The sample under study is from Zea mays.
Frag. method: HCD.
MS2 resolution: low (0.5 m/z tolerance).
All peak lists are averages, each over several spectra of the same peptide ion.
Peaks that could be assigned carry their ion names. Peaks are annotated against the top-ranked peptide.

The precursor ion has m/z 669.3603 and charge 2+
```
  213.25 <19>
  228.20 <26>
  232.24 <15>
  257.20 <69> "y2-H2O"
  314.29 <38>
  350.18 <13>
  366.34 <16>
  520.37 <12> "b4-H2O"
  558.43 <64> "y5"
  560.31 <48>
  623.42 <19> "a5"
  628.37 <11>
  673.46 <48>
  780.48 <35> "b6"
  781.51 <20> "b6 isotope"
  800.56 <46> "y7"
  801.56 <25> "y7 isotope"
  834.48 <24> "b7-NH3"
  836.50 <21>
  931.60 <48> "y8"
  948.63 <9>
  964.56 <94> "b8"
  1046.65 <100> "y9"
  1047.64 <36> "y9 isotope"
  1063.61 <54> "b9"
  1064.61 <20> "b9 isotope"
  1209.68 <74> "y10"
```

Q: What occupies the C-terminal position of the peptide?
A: Lysine (K).

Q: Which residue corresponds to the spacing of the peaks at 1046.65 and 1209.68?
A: Observed 163.03, residue mass 163.06, matched to tyrosine (Y).

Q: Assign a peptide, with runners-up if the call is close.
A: KYDMLEALVQK
Est. probability: 0.99
Also possible: -